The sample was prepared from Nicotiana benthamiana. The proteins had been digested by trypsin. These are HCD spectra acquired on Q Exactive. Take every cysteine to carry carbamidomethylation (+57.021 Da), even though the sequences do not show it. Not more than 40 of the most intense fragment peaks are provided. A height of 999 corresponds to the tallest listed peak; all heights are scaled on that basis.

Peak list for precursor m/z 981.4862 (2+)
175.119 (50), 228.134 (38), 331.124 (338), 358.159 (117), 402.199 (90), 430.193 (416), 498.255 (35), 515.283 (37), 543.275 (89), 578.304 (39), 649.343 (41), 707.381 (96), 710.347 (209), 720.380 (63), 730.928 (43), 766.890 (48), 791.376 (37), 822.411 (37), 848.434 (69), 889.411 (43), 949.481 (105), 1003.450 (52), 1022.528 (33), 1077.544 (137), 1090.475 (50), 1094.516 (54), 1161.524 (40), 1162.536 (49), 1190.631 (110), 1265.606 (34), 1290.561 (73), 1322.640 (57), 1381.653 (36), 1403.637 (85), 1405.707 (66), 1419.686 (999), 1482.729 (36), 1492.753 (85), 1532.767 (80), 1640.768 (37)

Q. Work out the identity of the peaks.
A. y1 = 175.119, internal QV = 228.134, b3 = 331.124, a4 = 402.199, b4 = 430.193, a5 = 515.283, b5 = 543.275, y5 = 707.381, y13++ = 710.347, y14++ = 766.890, y6 = 822.411, y8 = 1022.528, y11 = 1265.606, y12 = 1322.640, y13 = 1419.686, y14 = 1532.767

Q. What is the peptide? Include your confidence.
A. SDQVIPGGGESLDQLYQR
Estimated probability: 0.99

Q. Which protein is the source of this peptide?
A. Metal-independent phosphoserine phosphatase-like isoform X1 (LOC104244360, A0A1U7Y4L5, Nicotiana sylvestris), residues 144 to 161; number of other genes with the same peptide: 2.

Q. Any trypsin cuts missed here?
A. Zero missed sites.